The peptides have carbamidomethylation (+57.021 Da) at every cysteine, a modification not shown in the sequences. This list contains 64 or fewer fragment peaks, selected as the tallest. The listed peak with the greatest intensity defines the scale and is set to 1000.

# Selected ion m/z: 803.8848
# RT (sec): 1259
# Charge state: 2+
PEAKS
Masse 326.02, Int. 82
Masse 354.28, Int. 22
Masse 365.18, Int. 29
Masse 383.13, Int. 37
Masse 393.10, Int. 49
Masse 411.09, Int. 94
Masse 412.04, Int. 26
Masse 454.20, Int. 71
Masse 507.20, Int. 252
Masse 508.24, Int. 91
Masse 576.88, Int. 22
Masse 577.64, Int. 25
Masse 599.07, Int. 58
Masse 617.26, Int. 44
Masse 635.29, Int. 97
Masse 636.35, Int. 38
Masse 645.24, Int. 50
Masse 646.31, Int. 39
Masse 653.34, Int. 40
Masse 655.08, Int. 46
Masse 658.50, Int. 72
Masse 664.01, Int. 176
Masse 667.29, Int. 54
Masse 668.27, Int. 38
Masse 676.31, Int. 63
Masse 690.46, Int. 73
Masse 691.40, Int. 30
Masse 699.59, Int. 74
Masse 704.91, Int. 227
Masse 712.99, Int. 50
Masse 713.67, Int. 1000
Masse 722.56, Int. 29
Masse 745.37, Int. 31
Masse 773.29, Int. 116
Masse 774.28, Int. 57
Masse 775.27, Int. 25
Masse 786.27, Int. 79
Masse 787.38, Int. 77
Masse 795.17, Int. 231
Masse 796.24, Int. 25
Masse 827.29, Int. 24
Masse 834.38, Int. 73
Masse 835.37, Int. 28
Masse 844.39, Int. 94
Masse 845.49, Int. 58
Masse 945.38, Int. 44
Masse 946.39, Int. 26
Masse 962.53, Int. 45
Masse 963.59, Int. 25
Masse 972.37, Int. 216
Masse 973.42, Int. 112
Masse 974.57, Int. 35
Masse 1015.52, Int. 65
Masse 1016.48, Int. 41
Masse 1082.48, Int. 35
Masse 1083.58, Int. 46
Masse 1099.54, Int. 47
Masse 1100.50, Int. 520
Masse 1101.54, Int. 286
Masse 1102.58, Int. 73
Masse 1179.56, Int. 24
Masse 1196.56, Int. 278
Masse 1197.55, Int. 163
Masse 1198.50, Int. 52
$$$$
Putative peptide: GSEHPHQAQKPEVY (very strong)
Molecular formula: C70H103N21O23
Precursor mass error: +0.9 ppm
Matched intensity: 71%
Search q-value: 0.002
Protein match: Large ribosomal subunit protein uL13 (rplM, A0A7V9ZAG4)
Protein's organism: Thermaerobacillus caldiproteolyticus
Precursor neutral mass: 1605.755 Da
Order not fixed by the main ion series: G1-E3
Assigned peaks:
  383.13 a4
  393.10 b4-H2O
  411.09 b4
  412.04 b4 iso1
  507.20 y4
  635.29 y5
  636.35 y5 iso1
  645.24 b6
  664.01 b12²⁺
  667.29 y11²⁺
  713.67 b13²⁺
  773.29 b7
  774.28 b7 iso1
  795.17 precursor-H2O²⁺
  827.29 b8-NH3
  834.38 y7
  835.37 y7 iso1
  844.39 b8
  845.49 b8 iso1
  945.38 y8-NH3
  946.39 y8-NH3 iso1
  962.53 y8
  963.59 y8 iso1
  972.37 b9
  973.42 b9 iso1
  1099.54 y9
  1100.50 b10
  1101.54 b10 iso1
  1196.56 y10
  1197.55 b11
  1198.50 b11 iso1

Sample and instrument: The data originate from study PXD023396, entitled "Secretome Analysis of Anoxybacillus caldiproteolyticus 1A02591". In terms of species, the sample is from Thermaerobacillus caldiproteolyticus. Sample conditions: strain: 1A02591; material: culture supernatant (secretome); medium: casein medium (0.3% casein, 0.2% yeast extract, artificial seawater, pH 7.5); time: 12 h growth at 55°C; extract: TCA/acetone precipitated proteins, trypsin digest; genome: JAEILW000000000. The protease used was trypsin. For these measurements the instrument was LTQ Orbitrap Elite and fragmentation was done by CID. Low-resolution MS/MS; allow 0.5 m/z on fragment masses.